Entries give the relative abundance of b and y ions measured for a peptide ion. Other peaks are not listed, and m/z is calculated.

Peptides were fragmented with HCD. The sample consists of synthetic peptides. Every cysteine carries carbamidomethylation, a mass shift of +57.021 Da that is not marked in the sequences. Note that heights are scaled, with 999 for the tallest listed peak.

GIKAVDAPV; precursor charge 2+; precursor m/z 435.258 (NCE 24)
```text
215.139; 999 (y2)
655.377; 599 (b7)
376.719; 80 (b8++)
469.313; 70 (b5)
584.340; 70 (b6)
699.404; 60 (y7)
286.176; 40 (y3)
328.192; 40 (b7++)
370.245; 40 (b4)
171.113; 20 (b2)
299.208; 10 (b3)
```

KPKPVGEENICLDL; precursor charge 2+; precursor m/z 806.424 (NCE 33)
```text
226.155; 999 (b2)
490.264; 849 (b9++)
1092.605; 759 (b10)
247.129; 639 (y2)
979.521; 639 (b9)
546.806; 579 (b10++)
626.821; 559 (b11++)
354.250; 340 (b3)
550.371; 230 (b5)
740.877; 230 (b13++)
1252.635; 220 (b11)
520.244; 200 (y4)
683.363; 200 (b12++)
132.102; 190 (y1)
736.435; 170 (b7)
865.478; 170 (b8)
360.213; 110 (y3)
433.243; 80 (b8++)
607.393; 60 (b6)
1365.719; 40 (b12)
368.721; 20 (b7++)
451.303; 20 (b4)
1258.598; 20 (y11)
1386.693; 10 (y12)
```

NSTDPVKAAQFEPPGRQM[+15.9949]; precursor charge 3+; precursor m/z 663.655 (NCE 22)
```text
351.174; 999 (y6++)
701.340; 869 (y6)
644.812; 270 (b12++)
604.287; 170 (y5)
202.082; 140 (b2)
580.291; 140 (b11++)
786.404; 140 (y14++)
1288.617; 120 (b12)
418.157; 110 (b4)
894.441; 110 (y16++)
1012.506; 90 (b10)
506.757; 80 (b10++)
843.917; 80 (y15++)
830.383; 60 (y7)
614.278; 40 (b6)
884.447; 40 (b9)
977.451; 40 (y8)
302.647; 30 (y5++)
489.229; 30 (y8++)
693.338; 30 (b13++)
166.053; 20 (y1)
303.130; 20 (b3)
415.695; 20 (y7++)
813.410; 20 (b8)
1159.574; 20 (b11)
294.112; 10 (y2)
442.727; 10 (b9++)
```

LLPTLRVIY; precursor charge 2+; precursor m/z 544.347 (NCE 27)
```text
431.263; 999 (y7++)
861.519; 280 (y7)
227.175; 100 (b2)
182.081; 60 (y1)
663.419; 40 (y5)
764.466; 40 (y6)
487.805; 10 (y8++)
```

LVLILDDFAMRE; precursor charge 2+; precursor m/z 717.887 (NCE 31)
```text
996.445; 999 (y8)
213.160; 919 (b2)
326.244; 779 (b3)
883.361; 579 (y7)
1109.530; 440 (y9)
1222.614; 420 (y10)
653.308; 240 (y5)
768.334; 240 (y6)
439.328; 170 (b4)
506.239; 90 (y4)
435.202; 70 (y3)
304.162; 60 (y2)
1321.682; 30 (y11)
552.412; 20 (b5)
498.726; 10 (y8++)
```

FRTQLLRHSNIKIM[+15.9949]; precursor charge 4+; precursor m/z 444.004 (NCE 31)
```text
458.280; 999 (b7++)
407.232; 919 (y3)
526.809; 919 (b8++)
533.283; 799 (b4)
564.321; 719 (y9++)
627.347; 719 (b10++)
166.053; 559 (y1)
279.137; 519 (y2)
520.316; 519 (y4)
620.863; 360 (y10++)
418.567; 320 (b10+++)
542.647; 320 (y13+++)
304.177; 280 (b2)
351.542; 280 (b8+++)
570.325; 280 (b9++)
683.889; 280 (b11++)
507.779; 240 (y8++)
646.367; 240 (b5)
536.655; 200 (b13+++)
634.359; 200 (y5)
380.553; 160 (b9+++)
405.224; 160 (b3)
721.391; 160 (y6)
915.552; 160 (b7)
456.262; 120 (b11+++)
747.936; 120 (b12++)
267.145; 80 (b4++)
429.729; 80 (y7++)
```

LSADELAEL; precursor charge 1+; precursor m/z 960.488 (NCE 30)
```text
516.230; 999 (b5)
387.187; 420 (b4)
629.314; 280 (b6)
700.351; 200 (b7)
201.123; 160 (b2)
829.394; 160 (b8)
261.145; 90 (y2)
272.160; 80 (b3)
332.182; 60 (y3)
132.102; 40 (y1)
```

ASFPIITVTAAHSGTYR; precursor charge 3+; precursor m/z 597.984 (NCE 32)
```text
638.836; 999 (y12++)
582.294; 629 (y11++)
963.464; 569 (y9)
743.904; 450 (y14++)
583.283; 360 (y5)
720.342; 320 (y6)
1163.580; 320 (y11)
482.236; 280 (y9++)
791.379; 270 (y7)
862.417; 270 (y8)
695.378; 250 (y13++)
531.770; 240 (y10++)
1062.533; 180 (y10)
360.675; 130 (y6++)
1276.664; 130 (y12)
159.076; 80 (b2)
175.119; 70 (y1)
431.712; 60 (y8++)
396.193; 50 (y7++)
817.438; 40 (y15++)
338.182; 30 (y2)
403.198; 30 (b4)
306.145; 20 (b3)
516.282; 20 (b5)
677.362; 20 (b14++)
1389.749; 10 (y13)
```

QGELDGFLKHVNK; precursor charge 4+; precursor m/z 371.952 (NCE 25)
```text
471.780; 999 (y8++)
529.293; 899 (y9++)
314.855; 749 (y8+++)
369.735; 579 (y6++)
353.198; 559 (y9+++)
497.283; 390 (y4)
147.113; 330 (y1)
261.156; 310 (y2)
585.835; 310 (y10++)
443.269; 260 (y7++)
625.378; 240 (y5)
360.224; 200 (y3)
390.893; 180 (y10+++)
295.848; 170 (y7+++)
315.130; 170 (b3)
738.462; 130 (y6)
446.898; 110 (b12+++)
249.145; 100 (y4++)
313.193; 100 (y5++)
186.087; 70 (b2)
600.262; 30 (b6)
```

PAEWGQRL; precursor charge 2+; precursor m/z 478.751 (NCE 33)
```text
859.442; 999 (y7)
788.405; 849 (y6)
659.362; 699 (y5)
169.097; 500 (b2)
473.283; 430 (y4)
298.140; 290 (b3)
288.203; 40 (y2)
416.262; 40 (y3)
484.219; 30 (b4)
413.204; 20 (b7++)
132.102; 10 (y1)
330.185; 10 (y5++)
```

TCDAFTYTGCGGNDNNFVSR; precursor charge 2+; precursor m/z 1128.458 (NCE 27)
```text
1296.539; 999 (y12)
1397.586; 909 (y13)
262.151; 869 (y2)
448.150; 819 (b4)
377.113; 659 (b3)
1079.486; 629 (y10)
1560.650; 470 (y14)
595.218; 400 (b5)
262.086; 380 (b2)
361.219; 380 (y3)
1661.697; 360 (y15)
696.266; 320 (b6)
1239.517; 310 (y11)
508.288; 300 (y4)
736.374; 280 (y6)
1022.465; 260 (y9)
175.119; 240 (y1)
851.401; 210 (y7)
622.331; 200 (y5)
859.329; 140 (b7)
965.444; 140 (y8)
960.377; 120 (b8)
1808.766; 110 (y16)
831.352; 70 (y15++)
```

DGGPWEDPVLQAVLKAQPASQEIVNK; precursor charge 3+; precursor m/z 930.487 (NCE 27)
```text
1017.091; 999 (y19++)
1074.605; 819 (y20++)
985.531; 699 (y9)
1139.126; 470 (y21++)
642.252; 290 (b6)
1184.627; 210 (y11)
513.209; 200 (b5)
261.156; 170 (y2)
757.279; 170 (b7)
919.031; 140 (y17++)
1232.166; 140 (y22++)
327.130; 130 (b4)
360.224; 110 (y3)
1113.590; 110 (y10)
656.865; 100 (y12++)
798.459; 100 (y15++)
862.489; 100 (y16++)
1312.722; 90 (y12)
1425.806; 80 (y13)
473.308; 70 (y4)
493.269; 70 (y9++)
713.407; 70 (y13++)
817.441; 70 (y7)
230.077; 60 (b3)
762.941; 60 (y14++)
1280.692; 50 (y23++)
173.056; 40 (b2)
888.479; 40 (y8)
902.965; 40 (b17++)
953.400; 40 (b9)
147.113; 30 (y1)
602.351; 30 (y5)
968.565; 30 (y18++)
1066.484; 30 (b10)
1194.543; 30 (b11)
1265.580; 30 (b12)
1364.648; 30 (b13)
1524.874; 30 (y14)
1595.911; 30 (y15)
730.409; 20 (y6)
838.936; 20 (b16++)
557.299; 10 (y10++)
1215.619; 10 (b23++)
1477.732; 10 (b14)
1723.970; 10 (y16)
1804.923; 10 (b17)
```